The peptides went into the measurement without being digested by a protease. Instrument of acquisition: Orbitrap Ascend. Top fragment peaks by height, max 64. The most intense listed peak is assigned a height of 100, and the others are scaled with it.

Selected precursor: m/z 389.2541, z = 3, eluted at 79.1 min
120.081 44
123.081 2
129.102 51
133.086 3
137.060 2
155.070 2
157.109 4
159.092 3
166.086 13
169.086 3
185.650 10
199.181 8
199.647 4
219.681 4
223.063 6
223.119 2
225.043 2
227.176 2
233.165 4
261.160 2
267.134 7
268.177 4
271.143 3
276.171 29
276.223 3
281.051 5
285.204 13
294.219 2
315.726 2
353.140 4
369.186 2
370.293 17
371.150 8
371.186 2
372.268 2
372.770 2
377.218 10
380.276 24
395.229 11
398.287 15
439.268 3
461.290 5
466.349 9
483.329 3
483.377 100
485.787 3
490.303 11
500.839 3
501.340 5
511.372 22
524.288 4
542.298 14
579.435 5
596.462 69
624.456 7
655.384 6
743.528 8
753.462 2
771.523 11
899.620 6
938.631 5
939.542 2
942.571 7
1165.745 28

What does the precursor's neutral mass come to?
The neutral mass is 1164.740 Da, from (m/z − 1.00728) × 3.

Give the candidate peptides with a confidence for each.
RKLLLFKTF
Confidence: 99%

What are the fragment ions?
120.081 imm(F), 166.086 y1, 199.647 b3²⁺, 267.134 y2, 268.177 b2-NH3, 285.204 b2, 370.293 a3, 377.218 y3-H2O, 380.276 b3-H2O, 395.229 y3, 398.287 b3, 483.377 a4, 490.303 internal LFKT, 500.839 b8²⁺, 511.372 b4, 524.288 y4-H2O, 542.298 y4, 596.462 a5, 624.456 b5, 655.384 y5, 743.528 a6, 771.523 b6, 899.620 b7, 1165.745 parent

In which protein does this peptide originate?
Heterogeneous nuclear ribonucleoprotein U-like protein 2 (HNRNPUL2, Q1KMD3), residues 547 to 555.

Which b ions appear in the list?
b2, b3, b4, b5, b6, b7 and b8.

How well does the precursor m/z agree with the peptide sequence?
Taking 389.2534 as the calculated m/z, the error equals +1.9 ppm.

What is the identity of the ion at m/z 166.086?
At m/z 166.086: y1, corresponding to the last residue (F), charge 1+.